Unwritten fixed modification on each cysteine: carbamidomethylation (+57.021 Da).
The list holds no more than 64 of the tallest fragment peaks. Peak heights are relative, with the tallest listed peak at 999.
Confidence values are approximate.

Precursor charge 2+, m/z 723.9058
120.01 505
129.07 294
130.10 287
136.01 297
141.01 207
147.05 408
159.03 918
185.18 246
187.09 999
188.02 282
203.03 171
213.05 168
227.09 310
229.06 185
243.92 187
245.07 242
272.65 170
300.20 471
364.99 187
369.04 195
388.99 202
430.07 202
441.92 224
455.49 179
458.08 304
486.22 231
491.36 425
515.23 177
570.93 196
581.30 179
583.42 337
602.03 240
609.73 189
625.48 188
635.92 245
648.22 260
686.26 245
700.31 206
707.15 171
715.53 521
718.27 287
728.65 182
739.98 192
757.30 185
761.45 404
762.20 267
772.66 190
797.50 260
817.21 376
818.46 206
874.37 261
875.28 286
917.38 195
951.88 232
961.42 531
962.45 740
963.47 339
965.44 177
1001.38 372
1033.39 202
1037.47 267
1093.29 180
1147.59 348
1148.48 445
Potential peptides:
- SVIWSILCDILK, probability 99%
Formula: C67H111N15O18S; Mass error: +1.3 ppm; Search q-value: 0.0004; Precursor neutral mass: 1445.797 Da
Matched peaks:
- 129.07: y1-H2O
- 147.05: y1
- 159.03: Imm-W
- 187.09: b2
- 300.20: b3
- 486.22: b4
- 648.22: y5
- 686.26: b6
- 761.45: y6
- 874.37: y7
- 961.42: y8
- 1147.59: y9

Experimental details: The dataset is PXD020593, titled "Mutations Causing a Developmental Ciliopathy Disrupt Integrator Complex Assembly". The study covers Drosophila melanogaster and Homo sapiens. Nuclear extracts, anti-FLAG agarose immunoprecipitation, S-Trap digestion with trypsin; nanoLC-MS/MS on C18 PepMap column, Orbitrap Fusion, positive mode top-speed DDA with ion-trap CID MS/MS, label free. Sample details: strain: S2. The digestion used trypsin. Which instrument? Orbitrap Fusion. Expect fragment mass errors of up to 0.5 m/z.